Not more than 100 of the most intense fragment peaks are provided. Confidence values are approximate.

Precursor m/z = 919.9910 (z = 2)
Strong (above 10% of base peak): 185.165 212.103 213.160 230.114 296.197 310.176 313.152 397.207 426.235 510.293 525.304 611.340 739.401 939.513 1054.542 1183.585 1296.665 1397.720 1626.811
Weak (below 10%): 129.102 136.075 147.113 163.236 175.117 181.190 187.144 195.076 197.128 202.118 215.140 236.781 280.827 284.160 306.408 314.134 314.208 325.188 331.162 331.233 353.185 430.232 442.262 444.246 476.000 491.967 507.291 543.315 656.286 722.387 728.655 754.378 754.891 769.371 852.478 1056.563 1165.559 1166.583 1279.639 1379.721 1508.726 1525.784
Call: VLTQTIEDSLQTISYK
Est. probability: 0.99
Calculated monoisotopic mass: 1837.9673 Da; Cleavages seen: 14 of 15; Order taken from the database: V1-L2
Assignments: 129.102 y(1)-H2O+, 136.075 imm(Y), 147.113 y(1)+, 185.165 a(2)+, 187.144 LT-CO internal, 197.128 LT-H2O internal, 202.118 TQ-CO internal, 212.103 TQ-H2O internal, 213.160 b(2)+, 215.140 LT internal, 230.114 TQ internal, 296.197 b(3)-H2O+, 310.176 y(2)+, 313.152 TQT-H2O internal, 314.208 b(3)+, 331.162 TQT internal, 397.207 y(3)+, 430.232 SLQT internal, 442.262 b(4)+, 444.246 LTQT internal, 510.293 y(4)+, 525.304 b(5)-H2O+, 543.315 b(5)+, 611.340 y(5)+, 739.401 y(6)+, 754.378 y(13)-H2O++, 852.478 y(7)+, 939.513 y(8)+, 1054.542 y(9)+, 1165.559 y(10)-H2O+, 1183.585 y(10)+, 1279.639 y(11)-NH3+, 1296.665 y(11)+, 1379.721 y(12)-H2O+, 1397.720 y(12)+, 1508.726 y(13)-NH3+, 1525.784 y(13)+, 1626.811 y(14)+

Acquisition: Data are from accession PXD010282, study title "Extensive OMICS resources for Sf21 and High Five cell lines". Species listed for the study: Spodoptera frugiperda and Trichoplusia ni. The sample: strain: High Five; material: cells; extract: tryptic peptides, high pH reversed-phase prefractionated; method: MaxQuant Andromeda peak list, HCD FTMS. Proteins were subjected to digestion with trypsin. Peaks come from MaxQuant's processed lists, in which most multiply charged fragments are given as 1+.